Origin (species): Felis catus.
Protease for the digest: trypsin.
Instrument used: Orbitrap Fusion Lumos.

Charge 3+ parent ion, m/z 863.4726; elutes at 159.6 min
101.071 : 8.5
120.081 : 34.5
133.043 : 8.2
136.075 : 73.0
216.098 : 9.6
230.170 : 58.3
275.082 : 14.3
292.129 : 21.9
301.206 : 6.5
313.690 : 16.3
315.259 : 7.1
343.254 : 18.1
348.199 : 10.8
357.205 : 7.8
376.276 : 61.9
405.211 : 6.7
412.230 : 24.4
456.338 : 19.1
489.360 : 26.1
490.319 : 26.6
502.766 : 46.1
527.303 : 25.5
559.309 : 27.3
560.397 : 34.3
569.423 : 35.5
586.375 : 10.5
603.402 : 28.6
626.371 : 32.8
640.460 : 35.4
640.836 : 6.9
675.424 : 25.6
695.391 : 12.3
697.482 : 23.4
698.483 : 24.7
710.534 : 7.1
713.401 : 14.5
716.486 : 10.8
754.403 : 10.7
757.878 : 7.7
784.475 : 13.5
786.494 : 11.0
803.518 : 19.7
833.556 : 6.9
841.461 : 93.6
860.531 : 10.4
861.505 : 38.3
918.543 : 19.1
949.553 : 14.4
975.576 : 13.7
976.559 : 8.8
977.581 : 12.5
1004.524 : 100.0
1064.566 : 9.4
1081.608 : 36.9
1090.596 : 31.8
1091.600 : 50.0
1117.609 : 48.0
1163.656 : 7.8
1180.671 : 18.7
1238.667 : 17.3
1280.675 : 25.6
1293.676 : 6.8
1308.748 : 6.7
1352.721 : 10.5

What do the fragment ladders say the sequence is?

The precursor is at m/z 863.4726, its charge is 3+, and its neutral mass is 2587.396 Da.

Reading from the C-terminal end, the y series starts at water plus a proton (19.018):
y2 490.319: +471.301 = a gap, perhaps K(+229.16) + N
y3 603.402: +113.083 = L/I
y4 716.486: +113.084 = L/I
y5 803.518: +87.032 = S
y6 918.543: +115.025 = D
y7 1081.608: +163.065 = Y
y8 1180.671: +99.063 = V
Step from the last y ion to MH+: 1407.73 = a gap (residues unknown)

Reading the b ions from the N-terminus, with a proton (1.007) as the start:
b1 301.206: +300.199 = A with the terminal +229.16
b3 527.303: +226.097 = a gap, perhaps E + P
b4 626.371: +99.068 = V
b5 713.401: +87.030 = S
b6 841.461: +128.060 = Q
b7 1004.524: +163.063 = Y
b8 1117.609: +113.085 = L/I
b9 1280.675: +163.066 = Y

b 1280.675 plus y 1180.671 differs from the neutral mass plus two protons by 128.06 = Q

Sequence with mass gaps: [+229.1629]-A<226.097>VSQYLYQVYDSLL<471.301>. I and L are not distinguished.

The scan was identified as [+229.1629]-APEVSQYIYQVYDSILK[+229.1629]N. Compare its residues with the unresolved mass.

226.097 Da is PE, whose residues add up to 226.095.
471.301 Da is K[+229.1629]N, whose residues add up to 471.301.
Peptide mass: 2587.394 Da (calculated).

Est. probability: 99%
Peaks accounted for: 490.319 = y2 +K[+229.1629]N | 603.402 = y3 +L | 716.486 = y4 +I | 803.518 = y5 +S | 918.543 = y6 +D | 1081.608 = y7 +Y | 1180.671 = y8 +V | 301.206 = b1 +[+229.1629]-A | 527.303 = b3 +PE | 626.371 = b4 +V | 713.401 = b5 +S | 841.461 = b6 +Q | 1004.524 = b7 +Y | 1117.609 = b8 +I | 1280.675 = b9 +Y | 586.375 = y3-NH3 | 786.494 = y5-NH3 | 1163.656 = y8-NH3 | 695.391 = b5-H2O | 216.098 = int(SQ) | 292.129 = int(QY) | 405.211 = int(QYI) | 101.071 = immonium Q | 136.075 = immonium Y | 230.170 = cleaved tag
Likely co-fragmented peptide: [+229.1629]-LLLAGYDDFNC[+57.0215]NVWDALK[+229.1629] (3+), giving 376.276 = y1 | 456.338 = b2 | 489.360 = y2 | 560.397 = y3 | 569.423 = b3 | 640.460 = b4 | 675.424 = y4 | 697.482 = b5 | 861.505 = y5 | 975.576 = b7 | 1090.596 = b8